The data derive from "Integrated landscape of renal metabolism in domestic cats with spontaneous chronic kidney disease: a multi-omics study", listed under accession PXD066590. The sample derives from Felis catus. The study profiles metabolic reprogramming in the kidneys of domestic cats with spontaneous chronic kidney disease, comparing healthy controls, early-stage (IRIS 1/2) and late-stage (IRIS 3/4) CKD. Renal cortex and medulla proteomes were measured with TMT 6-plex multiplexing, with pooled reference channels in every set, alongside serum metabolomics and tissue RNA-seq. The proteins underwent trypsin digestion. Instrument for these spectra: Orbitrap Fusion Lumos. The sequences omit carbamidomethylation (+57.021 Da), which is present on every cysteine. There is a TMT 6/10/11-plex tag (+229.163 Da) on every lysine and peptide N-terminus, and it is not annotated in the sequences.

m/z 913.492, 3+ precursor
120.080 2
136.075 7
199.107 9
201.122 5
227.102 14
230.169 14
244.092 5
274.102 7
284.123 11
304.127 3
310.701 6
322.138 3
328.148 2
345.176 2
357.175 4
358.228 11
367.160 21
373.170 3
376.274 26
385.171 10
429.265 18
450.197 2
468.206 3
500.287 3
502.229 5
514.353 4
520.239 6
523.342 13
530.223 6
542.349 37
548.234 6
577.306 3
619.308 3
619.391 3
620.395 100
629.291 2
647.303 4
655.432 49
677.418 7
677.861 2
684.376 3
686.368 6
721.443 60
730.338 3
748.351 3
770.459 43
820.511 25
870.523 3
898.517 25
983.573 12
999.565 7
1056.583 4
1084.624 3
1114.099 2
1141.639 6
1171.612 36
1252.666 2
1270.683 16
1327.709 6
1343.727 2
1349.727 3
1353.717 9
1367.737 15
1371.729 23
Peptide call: QALLN[Deamidated]QTGDVTPEGTYVTPFK
How sure: high
Source protein: Acyl-coenzyme A oxidase (ACOX3, A0ABI7Z2U2)
Organism: Felis catus
Measured neutral mass: 2737.454 Da
Marked peaks:
120.080: imm F
136.075: imm Y
199.107: int(TP)
201.122: int(VT)
227.102: int(PE)
230.169: whole tag
244.092: int(N[Deamidated]Q)
274.102: int(TGD)
284.123: int(PEG)
304.127: int(GTY-H2O)
310.701: y3++
322.138: int(GTY)
328.148: int(TPE)
357.175: int(LN[Deamidated]Q)
358.228: b1
373.170: int(TGDV)
376.274: y1
385.171: int(TPEG)
429.265: b2
514.353: a3
523.342: y2
542.349: b3
548.234: int(PEGTY)
620.395: y3
647.303: int(PEGTYV)
655.432: b4
684.376: y10++
721.443: y4
770.459: b5
820.511: y5
870.523: a6
898.517: b6
983.573: y6
999.565: b7
1056.583: b8
1084.624: y7
1141.639: y8
1171.612: b9
1252.666: b10-H2O
1270.683: b10
1343.727: a11
1349.727: y10-H2O
1353.717: b11-H2O
1367.737: y10
1371.729: b11